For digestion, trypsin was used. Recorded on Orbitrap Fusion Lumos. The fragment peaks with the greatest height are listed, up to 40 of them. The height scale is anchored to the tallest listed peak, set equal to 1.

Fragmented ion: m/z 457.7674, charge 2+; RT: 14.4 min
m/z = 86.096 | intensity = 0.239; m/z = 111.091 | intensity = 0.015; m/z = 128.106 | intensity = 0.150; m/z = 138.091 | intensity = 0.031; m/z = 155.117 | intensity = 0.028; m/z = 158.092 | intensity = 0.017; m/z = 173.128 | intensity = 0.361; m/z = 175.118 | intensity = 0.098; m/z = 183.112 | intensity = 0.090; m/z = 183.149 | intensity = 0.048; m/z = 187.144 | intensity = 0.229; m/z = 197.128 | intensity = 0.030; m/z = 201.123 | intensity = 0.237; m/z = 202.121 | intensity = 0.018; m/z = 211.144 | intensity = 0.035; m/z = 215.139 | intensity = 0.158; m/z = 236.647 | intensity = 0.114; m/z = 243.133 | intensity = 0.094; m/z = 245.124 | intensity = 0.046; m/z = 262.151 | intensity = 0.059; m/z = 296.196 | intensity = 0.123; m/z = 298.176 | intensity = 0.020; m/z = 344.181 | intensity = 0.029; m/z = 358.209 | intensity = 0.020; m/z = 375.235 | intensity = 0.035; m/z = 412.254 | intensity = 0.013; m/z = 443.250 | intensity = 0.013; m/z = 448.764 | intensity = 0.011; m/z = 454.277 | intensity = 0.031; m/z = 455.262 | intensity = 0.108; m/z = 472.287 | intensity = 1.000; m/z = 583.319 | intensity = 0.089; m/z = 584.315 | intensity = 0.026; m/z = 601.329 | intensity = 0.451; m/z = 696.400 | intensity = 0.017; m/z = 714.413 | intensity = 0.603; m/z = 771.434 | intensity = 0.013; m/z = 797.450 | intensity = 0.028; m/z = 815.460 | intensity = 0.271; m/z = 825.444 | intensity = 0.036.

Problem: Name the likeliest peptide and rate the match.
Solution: VTIEPLSR (prob. 99%)

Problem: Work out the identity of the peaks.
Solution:
y4	472.287
y6	714.413
y5	601.329
a2	173.128
y7	815.460
imm(L/I)	86.096
b2	201.123
int TI-CO	187.144
int TI	215.139
b3-H2O	296.196
y4++	236.647
y4-NH3	455.262
y1	175.118
int IE	243.133
b2-H2O	183.112
y5-H2O	583.319
y2	262.151
int PL-CO	183.149
y2-NH3	245.124
y3	375.235
int PL	211.144
y4-H2O	454.277
int TI-H2O	197.128
int TIE	344.181
y7-H2O	797.450
int PLS	298.176
y3-NH3	358.209
y1-NH3	158.092
y6-H2O	696.400
b4	443.250
p-H2O++	448.764